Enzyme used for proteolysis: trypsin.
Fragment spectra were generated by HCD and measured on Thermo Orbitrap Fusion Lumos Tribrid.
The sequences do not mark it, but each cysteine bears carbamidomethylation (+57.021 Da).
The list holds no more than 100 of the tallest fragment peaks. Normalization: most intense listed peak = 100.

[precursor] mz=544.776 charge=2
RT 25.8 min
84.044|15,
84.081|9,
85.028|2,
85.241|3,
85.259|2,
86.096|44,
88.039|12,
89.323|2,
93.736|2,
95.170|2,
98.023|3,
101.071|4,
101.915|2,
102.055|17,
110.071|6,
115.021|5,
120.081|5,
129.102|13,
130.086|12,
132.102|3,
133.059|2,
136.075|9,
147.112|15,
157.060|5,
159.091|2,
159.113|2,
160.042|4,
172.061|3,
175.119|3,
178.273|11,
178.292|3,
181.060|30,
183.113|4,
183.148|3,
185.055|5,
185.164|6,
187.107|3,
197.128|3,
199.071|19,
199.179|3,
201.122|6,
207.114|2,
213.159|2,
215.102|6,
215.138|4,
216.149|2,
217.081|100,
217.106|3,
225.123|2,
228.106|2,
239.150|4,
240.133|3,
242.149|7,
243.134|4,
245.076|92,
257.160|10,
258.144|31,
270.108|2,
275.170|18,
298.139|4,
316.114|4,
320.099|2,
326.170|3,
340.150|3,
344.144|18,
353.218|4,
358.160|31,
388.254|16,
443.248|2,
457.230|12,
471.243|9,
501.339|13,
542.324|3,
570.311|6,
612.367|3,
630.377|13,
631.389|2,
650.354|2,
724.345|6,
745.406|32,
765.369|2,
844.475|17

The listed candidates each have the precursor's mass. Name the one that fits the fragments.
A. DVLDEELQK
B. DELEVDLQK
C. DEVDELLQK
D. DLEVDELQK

Best fit: C
Matching b and y ions: 4 for A, 6 for B, 9 for C and 5 for D.

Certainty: firm
Fragment assignments: 84.044 immonium E-H2O, 84.081 immonium K-NH3, 86.096 immonium L/I, 88.039 a1, 101.071 immonium Q, 102.055 immonium E, 129.102 y1-H2O, 130.086 y1-NH3, 147.112 y1, 187.107 int VD-CO, 215.102 int VD, 215.138 int EL-CO, 217.081 a2, 225.123 int EL-H2O, 242.149 int LQ, 243.134 int EL, 245.076 b2, 257.160 y2-H2O, 258.144 y2-NH3, 275.170 y2, 340.150 int DEL-H2O, 344.144 b3, 358.160 int DEL, 388.254 y3, 457.230 int VDEL, 471.243 int DELL, 501.339 y4, 612.367 y5-H2O, 630.377 y5, 745.406 y6, 844.475 y7